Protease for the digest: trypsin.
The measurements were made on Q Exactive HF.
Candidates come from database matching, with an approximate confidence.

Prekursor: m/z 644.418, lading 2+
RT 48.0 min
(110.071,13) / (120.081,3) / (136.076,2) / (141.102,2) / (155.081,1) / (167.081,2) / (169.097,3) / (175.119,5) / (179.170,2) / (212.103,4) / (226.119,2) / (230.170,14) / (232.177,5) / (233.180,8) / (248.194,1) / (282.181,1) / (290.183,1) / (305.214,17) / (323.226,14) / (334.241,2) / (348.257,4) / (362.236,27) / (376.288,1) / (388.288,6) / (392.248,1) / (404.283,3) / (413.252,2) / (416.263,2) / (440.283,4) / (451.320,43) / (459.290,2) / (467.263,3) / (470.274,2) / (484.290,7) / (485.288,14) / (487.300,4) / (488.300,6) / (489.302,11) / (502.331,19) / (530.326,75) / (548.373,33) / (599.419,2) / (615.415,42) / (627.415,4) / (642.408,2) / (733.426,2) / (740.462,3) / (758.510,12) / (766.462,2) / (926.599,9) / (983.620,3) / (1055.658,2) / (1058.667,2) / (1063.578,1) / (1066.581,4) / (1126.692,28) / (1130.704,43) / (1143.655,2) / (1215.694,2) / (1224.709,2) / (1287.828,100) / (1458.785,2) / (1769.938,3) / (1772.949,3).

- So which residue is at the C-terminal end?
  Lysine [K].

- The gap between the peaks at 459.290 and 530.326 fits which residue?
  Between the peaks lies a gap of 71.036, matching alanine (A), for which the residue mass is 71.037.

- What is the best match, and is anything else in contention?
  (+304.21)-GPALPPK(+304.21)
Reliability: 98%
Runners-up: none in contention

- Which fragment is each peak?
  p 1287.828; b3 530.326; y1 451.320; y2 548.373; b1 362.236; a3 502.331; cleaved tag 305.214; y4 758.510; y6 926.599; y3-H2O 627.415; b5 740.462; a1 334.241; b2 459.290; int PAL 282.181

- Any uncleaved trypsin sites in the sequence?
  None present.

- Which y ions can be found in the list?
  y1, y2, y4 and y6.

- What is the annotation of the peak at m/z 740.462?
  mz=740.462; ion=b5; description=the first 5 residues (GPALP), charge 1+